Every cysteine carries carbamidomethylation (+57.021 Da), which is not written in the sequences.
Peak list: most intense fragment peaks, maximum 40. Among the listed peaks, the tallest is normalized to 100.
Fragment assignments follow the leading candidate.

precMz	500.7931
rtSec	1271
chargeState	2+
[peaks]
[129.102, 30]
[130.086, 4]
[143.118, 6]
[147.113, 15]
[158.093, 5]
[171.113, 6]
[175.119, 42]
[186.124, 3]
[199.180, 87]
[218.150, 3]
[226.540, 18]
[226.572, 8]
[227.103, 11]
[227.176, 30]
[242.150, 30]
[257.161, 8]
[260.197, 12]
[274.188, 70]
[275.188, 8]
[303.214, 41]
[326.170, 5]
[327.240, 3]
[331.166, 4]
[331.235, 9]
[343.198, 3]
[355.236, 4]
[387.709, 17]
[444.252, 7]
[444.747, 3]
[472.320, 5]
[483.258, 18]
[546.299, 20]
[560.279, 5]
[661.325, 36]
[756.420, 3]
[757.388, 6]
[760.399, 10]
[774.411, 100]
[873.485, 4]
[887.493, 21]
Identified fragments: 175.12 -> y1 | 303.21 -> y2 | 546.30 -> y4 | 661.33 -> y5 | 331.17 -> y5^2 | 774.41 -> y6 | 387.71 -> y6^2 | 887.49 -> y7 | 444.25 -> y7^2 | 227.18 -> b2 | 158.09 -> y1-17 | 757.39 -> y6-17 | 199.18 -> a2
Top hit: IILDQDKR
ID confidence: 99%
PTMs: none
Monoisotopic mass: 999.5713 Da
Mass error: +0.4 ppm
Intensity explained: 58%
Backbone bonds with an ion: 6 of 7
Protein: Glycosyltransferase (Ferpe_0109, H9U9S8)
Position in protein: 198-205
Species: Fervidobacterium pennivorans
Residues whose order the peaks leave open: Q5-D6

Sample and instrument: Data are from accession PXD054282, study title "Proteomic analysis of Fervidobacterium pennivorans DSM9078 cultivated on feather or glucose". The sample comes from Fervidobacterium pennivorans DSM 9078. The study asks which enzymes the thermophilic anaerobe Fervidobacterium pennivorans DSM 9078 uses to degrade chicken feather keratin. Cells were grown with feather or glucose as the sole carbon source, and both the cellular proteome and the exoproteome were analysed by label-free shotgun proteomics. Protease: trypsin. The mass spectrometer used for acquisition was Orbitrap Exploris 480.